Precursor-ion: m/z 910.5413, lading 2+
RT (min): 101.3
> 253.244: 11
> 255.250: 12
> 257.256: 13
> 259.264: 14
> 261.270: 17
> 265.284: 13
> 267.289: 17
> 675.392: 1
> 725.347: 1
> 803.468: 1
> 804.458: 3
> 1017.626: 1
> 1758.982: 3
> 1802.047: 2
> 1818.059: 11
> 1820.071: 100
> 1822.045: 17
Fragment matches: 1017.626 y6, 675.392 b3 +[+304.2071]-EQL, 803.468 b4 +Q, 1820.071 prec
Peptide call: [+304.2071]-EQLQPLEQVK[+304.2071] - low, 60% or anything else - low, 40%
Measured neutral mass: 1819.068 Da

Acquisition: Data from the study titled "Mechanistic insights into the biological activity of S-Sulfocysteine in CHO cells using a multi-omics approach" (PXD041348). Sample from Cricetulus griseus. Recorded for this sample: run type: fraction series; strain: CHO-K1 GS; material: cells; extract: tryptic peptides, high pH reversed-phase fraction; fraction: fraction 2. Protein digestion was performed with trypsin. Data acquired on timsTOF Pro.